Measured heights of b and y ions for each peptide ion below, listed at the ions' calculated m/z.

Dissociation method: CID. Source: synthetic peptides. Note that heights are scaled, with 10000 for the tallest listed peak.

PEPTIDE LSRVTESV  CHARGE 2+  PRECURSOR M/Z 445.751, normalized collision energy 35
201.123:800 (b2)
205.118:5400 (y2)
228.650:200 (b4²⁺)
334.161:1200 (y3)
343.695:700 (b6²⁺)
345.693:200 (y6²⁺)
357.224:1600 (b3)
387.211:6099 (b7²⁺)
389.209:200 (y7²⁺)
435.209:800 (y4)
456.293:1600 (b4)
534.277:700 (y5)
557.341:3501 (b5)
686.383:10000 (b6)
690.378:1400 (y6)
773.415:6699 (b7)
777.410:1801 (y7)

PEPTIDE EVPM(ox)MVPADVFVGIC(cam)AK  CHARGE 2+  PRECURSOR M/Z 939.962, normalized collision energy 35
378.181:400 (y3)
447.249:700 (y8²⁺)
548.286:400 (y5)
604.247:300 (b5)
647.354:300 (y6)
703.315:2100 (b6)
777.380:100 (y14²⁺)
794.423:600 (y7)
825.906:10000 (y15²⁺)
871.405:200 (b8)
875.440:200 (y16²⁺)
893.491:300 (y8)
1008.518:200 (y9)
1085.501:100 (b10)
1176.608:9702 (y11)
1232.569:200 (b11)
1275.677:600 (y12)
1331.637:200 (b12)
1406.717:300 (y13)
1501.743:200 (b14)

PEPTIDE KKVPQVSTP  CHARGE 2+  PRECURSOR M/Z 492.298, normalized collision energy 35
217.118:1200 (y2)
227.163:200 (b4²⁺)
257.197:600 (b2)
304.150:500 (y3)
340.726:300 (b6²⁺)
356.266:4399 (b3)
384.242:500 (b7²⁺)
403.219:600 (y4)
428.250:400 (y8²⁺)
434.766:10000 (b8²⁺)
453.318:1000 (b4)
531.277:200 (y5)
581.377:700 (b5)
628.330:4199 (y6)
680.445:3501 (b6)
727.398:900 (y7)
767.477:1899 (b7)
855.493:1000 (y8)
868.525:7402 (b8)

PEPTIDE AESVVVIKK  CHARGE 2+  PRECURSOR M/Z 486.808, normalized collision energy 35
147.113:400 (y1)
201.087:3601 (b2)
275.208:1200 (y2)
288.119:1200 (b3)
293.718:200 (y5²⁺)
343.252:200 (y6²⁺)
387.187:7300 (b4)
388.292:1600 (y3)
413.755:400 (b8²⁺)
451.289:1801 (y8²⁺)
585.324:700 (b6)
586.429:6099 (y5)
685.497:2100 (y6)
698.408:600 (b7)
772.529:10000 (y7)
826.503:200 (b8)
901.572:200 (y8)

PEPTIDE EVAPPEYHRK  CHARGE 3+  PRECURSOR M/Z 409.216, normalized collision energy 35
302.172:200 (y4²⁺)
397.208:300 (b4)
415.219:2100 (y6²⁺)
463.746:10000 (y7²⁺)
499.264:3201 (y8²⁺)

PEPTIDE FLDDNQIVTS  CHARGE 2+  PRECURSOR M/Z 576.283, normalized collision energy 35
207.098:4038 (y2)
261.160:577 (b2)
306.166:1539 (y3)
376.187:385 (b3)
419.250:1731 (y4)
491.214:577 (b4)
547.309:577 (y5)
605.257:577 (b5)
661.352:192 (y6)
733.315:2692 (b6)
846.399:3270 (b7)
891.405:577 (y8)
945.468:10000 (b8)
1046.515:1154 (b9)

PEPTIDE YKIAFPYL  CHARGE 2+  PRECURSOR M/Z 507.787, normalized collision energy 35
292.166:1400 (b2)
295.165:800 (y2)
360.708:700 (b6²⁺)
392.218:10000 (y3)
405.250:400 (b3)
442.239:4299 (b7²⁺)
476.287:6699 (b4)
539.286:7202 (y4)
610.324:200 (y5)
623.355:8799 (b5)
720.408:900 (b6)
723.408:1500 (y6)
851.503:100 (y7)
883.471:2900 (b7)

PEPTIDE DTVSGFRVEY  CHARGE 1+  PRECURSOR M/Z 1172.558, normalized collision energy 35
713.362:100 (y5)
763.373:700 (b7)
770.383:200 (y6)
857.415:200 (y7)
862.442:200 (b8)
956.484:300 (y8)
991.484:2200 (b9)
1057.531:10000 (y9)